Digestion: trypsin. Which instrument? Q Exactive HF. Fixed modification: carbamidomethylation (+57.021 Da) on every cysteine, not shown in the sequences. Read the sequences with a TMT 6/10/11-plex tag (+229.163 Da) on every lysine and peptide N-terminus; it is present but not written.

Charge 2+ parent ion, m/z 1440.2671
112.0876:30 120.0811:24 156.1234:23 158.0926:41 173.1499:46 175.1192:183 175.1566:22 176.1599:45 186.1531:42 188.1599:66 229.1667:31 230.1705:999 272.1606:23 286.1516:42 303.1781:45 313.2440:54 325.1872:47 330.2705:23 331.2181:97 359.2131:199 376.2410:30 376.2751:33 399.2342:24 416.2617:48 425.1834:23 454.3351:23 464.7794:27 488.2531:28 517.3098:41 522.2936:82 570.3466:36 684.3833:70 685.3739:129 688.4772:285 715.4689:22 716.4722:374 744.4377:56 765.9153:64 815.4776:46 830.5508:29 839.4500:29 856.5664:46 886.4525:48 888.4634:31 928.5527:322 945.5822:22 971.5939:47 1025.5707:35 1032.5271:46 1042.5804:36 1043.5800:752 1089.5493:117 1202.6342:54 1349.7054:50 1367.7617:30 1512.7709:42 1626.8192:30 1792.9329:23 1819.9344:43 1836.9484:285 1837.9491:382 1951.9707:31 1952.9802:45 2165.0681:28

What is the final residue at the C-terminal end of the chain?
The residue is arginine (R).

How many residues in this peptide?
Peptide length = 23 residues.

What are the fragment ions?
- y1, 175.1192
- y3, 303.1781
- y4, 416.2617
- y5, 517.3098
- y8, 744.4377
- y9, 815.4776
- y11, 1032.5271
- y12, 1089.5493
- y13, 1202.6342
- y14, 1349.7054
- y15, 1512.7709
- y16, 1626.8192
- y18, 1836.9484
- y19, 1951.9707
- b1, 359.2131
- b2, 716.4722
- b4, 928.5527
- b5, 1043.5800
- b8, 1367.7617
- y1-NH3, 158.0926
- y3-NH3, 286.1516
- y4-NH3, 399.2342
- y18-NH3, 1819.9344
- b5-H2O, 1025.5707
- a1, 331.2181
- a2, 688.4772
- int(GLT), 272.1606
- int(PLN), 325.1872
- int(NYF), 425.1834
- int(PLNY), 488.2531
- int(KPD), 570.3466
- int(KPDD), 685.3739
- Imm-R-NH3, 112.0876
- Imm-F, 120.0811
- cleaved tag, 230.1705
- y18 isotope, 1837.9491
- y19 isotope, 1952.9802

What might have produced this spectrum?
EKPDDPLNYFIGGCAGGLTLGAR
Reliability: 99%